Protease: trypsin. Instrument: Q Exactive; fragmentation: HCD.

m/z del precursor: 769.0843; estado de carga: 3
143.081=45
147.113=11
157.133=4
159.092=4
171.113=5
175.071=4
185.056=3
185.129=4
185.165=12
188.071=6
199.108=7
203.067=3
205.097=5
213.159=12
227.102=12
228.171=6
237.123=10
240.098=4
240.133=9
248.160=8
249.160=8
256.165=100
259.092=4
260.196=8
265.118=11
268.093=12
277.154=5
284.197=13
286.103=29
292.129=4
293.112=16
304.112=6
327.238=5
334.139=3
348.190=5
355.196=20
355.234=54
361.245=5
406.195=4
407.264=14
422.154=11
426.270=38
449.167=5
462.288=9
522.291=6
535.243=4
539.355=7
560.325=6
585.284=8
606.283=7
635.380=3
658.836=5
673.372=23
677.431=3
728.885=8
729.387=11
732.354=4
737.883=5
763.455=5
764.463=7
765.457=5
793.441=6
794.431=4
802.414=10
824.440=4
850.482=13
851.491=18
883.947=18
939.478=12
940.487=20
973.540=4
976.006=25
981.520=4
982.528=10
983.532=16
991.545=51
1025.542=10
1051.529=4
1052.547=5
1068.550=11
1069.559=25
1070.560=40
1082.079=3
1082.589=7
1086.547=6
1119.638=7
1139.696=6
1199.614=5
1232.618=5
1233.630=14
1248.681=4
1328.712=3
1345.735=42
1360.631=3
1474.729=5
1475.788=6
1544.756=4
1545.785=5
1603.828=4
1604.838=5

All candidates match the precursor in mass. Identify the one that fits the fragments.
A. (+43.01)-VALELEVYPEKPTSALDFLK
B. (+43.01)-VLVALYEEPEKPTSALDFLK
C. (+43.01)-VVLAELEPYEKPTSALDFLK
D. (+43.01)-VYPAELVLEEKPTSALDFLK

B = (+43.01)-VLVALYEEPEKPTSALDFLK. Matched ions (b and y): 14 for A, 24 for B, 16 for C and 12 for D.

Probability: 90%
Explained peaks: 143.08 = b1 | 147.11 = y1 | 157.13 = int AL-CO | 171.11 = int VA | 185.13 = int AL | 185.17 = int LV-CO | 199.11 = int PT | 213.16 = int LV | 227.10 = int EP | 228.17 = a2 | 249.16 = int LY-CO | 256.17 = b2 | 259.09 = int EE | 260.20 = y2 | 265.12 = int YE-CO | 277.15 = int LY | 284.20 = int LVA | 293.11 = int YE | 327.24 = a3 | 348.19 = int ALY | 355.20 = int PEK | 355.23 = b3 | 406.20 = int LYE | 407.26 = y3 | 422.15 = int YEE | 426.27 = b4 | 522.29 = y4 | 535.24 = int LYEE | 539.36 = b5 | 560.33 = y10 2+ | 585.28 = int PTSALD | 635.38 = y5 | 673.37 = y12 2+ | 728.89 = y13-H2O 2+ | 729.39 = y13-H2O 2+ M+1 | 793.44 = y7 | 802.41 = y14 2+ | 883.95 = y15 2+ | 940.49 = y16 2+ | 973.54 = y9-H2O | 976.01 = y17 2+ | 991.55 = y9 | 1025.54 = y18 2+ | 1082.08 = y19 2+ | 1082.59 = y19 2+ M+1 | 1119.64 = y10 | 1248.68 = y11 | 1328.71 = y12-NH3 | 1345.74 = y12 | 1603.83 = y14 | 1604.84 = y14 M+1